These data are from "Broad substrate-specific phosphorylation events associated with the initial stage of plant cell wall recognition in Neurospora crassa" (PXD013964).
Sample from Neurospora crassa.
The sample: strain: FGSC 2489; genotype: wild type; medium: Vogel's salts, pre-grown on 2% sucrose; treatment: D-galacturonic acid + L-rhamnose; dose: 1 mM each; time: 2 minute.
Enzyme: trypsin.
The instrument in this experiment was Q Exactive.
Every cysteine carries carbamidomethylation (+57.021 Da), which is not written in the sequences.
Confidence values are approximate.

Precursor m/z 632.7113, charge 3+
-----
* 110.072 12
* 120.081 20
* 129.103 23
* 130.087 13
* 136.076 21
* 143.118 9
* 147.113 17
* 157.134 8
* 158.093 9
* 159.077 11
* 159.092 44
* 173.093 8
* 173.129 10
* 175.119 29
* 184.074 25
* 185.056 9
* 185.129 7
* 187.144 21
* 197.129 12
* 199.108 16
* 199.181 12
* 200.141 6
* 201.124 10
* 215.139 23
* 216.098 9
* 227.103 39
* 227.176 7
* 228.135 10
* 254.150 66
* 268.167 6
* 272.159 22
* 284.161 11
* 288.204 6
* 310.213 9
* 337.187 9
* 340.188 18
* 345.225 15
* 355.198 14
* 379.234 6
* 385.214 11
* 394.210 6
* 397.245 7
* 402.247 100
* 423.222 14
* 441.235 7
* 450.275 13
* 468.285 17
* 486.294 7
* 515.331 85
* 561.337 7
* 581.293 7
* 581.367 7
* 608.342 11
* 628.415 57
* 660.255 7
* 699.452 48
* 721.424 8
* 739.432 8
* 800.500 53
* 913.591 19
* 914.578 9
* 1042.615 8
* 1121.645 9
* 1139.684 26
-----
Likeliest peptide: ASLLTLSAPELTALIGGLR (secure)
Formula: C85H150N22O26
Calculated mass: 1895.1092 Da
Matched intensity: 68%
Bonds covered: 13 of 18
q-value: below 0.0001
From protein: Catalase-peroxidase (katG, Q8X182)
Ions assigned: 157.134 int(AL-CO), 158.093 y1-NH3, 159.077 b2, 173.093 int(TA), 173.129 int(SL-CO), 175.119 y1, 185.129 int(AL), 187.144 int(LT-CO), 197.129 int(LT-H2O), 199.108 int(PE-CO), 199.181 int(LL-CO), 201.124 int(SL), 215.139 int(LT), 227.103 int(PE), 227.176 int(LL), 228.135 int(IGG), 254.150 b3-H2O, 272.159 b3, 288.204 y2, 340.188 int(PEL), 345.225 y3, 402.247 y4, 441.235 int(PELT), 468.285 b5-H2O, 486.294 b5, 515.331 y5, 561.337 y11-H2O++, 581.367 b6-H2O, 628.415 y6, 699.452 y7, 739.432 b8-H2O, 800.500 y8, 913.591 y9, 1139.684 y11